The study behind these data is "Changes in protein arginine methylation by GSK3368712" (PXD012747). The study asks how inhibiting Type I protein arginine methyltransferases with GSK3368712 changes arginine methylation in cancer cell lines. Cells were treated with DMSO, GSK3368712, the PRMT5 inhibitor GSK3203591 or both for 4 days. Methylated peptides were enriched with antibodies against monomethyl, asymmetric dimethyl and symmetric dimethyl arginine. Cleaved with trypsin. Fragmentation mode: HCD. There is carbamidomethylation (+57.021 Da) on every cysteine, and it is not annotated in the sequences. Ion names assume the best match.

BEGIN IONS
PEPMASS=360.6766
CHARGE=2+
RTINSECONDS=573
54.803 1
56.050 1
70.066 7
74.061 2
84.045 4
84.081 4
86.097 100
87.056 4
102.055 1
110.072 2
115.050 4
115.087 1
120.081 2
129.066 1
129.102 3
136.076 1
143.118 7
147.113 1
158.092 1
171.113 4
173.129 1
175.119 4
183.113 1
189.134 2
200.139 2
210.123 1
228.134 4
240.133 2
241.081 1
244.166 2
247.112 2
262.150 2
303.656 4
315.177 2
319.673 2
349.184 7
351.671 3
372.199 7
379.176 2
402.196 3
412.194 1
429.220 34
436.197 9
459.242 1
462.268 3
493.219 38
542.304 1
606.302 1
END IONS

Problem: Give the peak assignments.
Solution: 175.119: y1, 379.176: y3, 436.197: y4, 493.219: y5, 247.112: y5 2+, 606.302: y6, 303.656: y6 2+, 115.050: b2, 228.134: b3, 158.092: y1-NH3, 315.177: y3-CH4SO, 372.199: y4-CH4SO, 429.220: y5-CH4SO, 542.304: y6-CH4SO, 210.123: b3-H2O, 87.056: a2, 200.139: a3, 351.671: precursor-H2O 2+, 143.118: int GL-CO, 171.113: int GL, 86.097: imm L/I

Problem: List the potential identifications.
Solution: GGLGGGM(ox)R (probable)

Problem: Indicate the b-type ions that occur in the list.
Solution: b2 and b3.

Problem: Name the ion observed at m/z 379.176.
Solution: The m/z 379.176 peak is y3, meaning the last 3 residues (GMR), charge 1+.

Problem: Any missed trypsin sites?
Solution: None were missed.

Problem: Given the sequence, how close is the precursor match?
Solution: Theory gives m/z 360.6765; the error is then +0.3 ppm.